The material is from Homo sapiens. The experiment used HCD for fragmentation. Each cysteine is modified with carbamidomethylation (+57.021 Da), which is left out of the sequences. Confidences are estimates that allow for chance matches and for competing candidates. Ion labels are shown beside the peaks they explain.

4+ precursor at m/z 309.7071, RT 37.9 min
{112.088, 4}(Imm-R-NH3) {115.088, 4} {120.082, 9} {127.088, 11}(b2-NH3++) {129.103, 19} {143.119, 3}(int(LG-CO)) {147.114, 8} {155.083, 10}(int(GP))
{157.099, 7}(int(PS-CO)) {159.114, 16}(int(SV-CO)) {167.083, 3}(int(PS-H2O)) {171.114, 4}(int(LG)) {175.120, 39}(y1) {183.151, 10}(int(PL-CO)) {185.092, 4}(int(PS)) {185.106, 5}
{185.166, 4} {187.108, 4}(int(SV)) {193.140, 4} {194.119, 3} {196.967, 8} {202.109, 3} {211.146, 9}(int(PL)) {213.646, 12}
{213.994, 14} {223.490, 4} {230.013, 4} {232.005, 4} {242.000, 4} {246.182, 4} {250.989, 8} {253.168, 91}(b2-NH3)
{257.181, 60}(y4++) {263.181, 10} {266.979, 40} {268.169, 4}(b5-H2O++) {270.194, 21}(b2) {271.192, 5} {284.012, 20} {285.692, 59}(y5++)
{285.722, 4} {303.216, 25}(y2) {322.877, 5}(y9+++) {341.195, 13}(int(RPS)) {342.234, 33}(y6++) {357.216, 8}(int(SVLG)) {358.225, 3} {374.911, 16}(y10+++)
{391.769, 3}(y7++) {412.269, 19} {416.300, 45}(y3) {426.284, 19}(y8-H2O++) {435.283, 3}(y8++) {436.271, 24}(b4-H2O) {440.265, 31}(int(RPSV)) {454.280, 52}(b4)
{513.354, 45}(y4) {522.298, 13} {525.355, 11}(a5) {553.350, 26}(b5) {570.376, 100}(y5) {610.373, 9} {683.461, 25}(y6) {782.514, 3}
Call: IRPSVLGPLKR
Certainty: 99%
Other candidates: n/a
PTMs: none
Mass error: +9.6 ppm
Bonds covered: 10 of 10
Observed mass: 1234.799 Da
Order taken from the database: none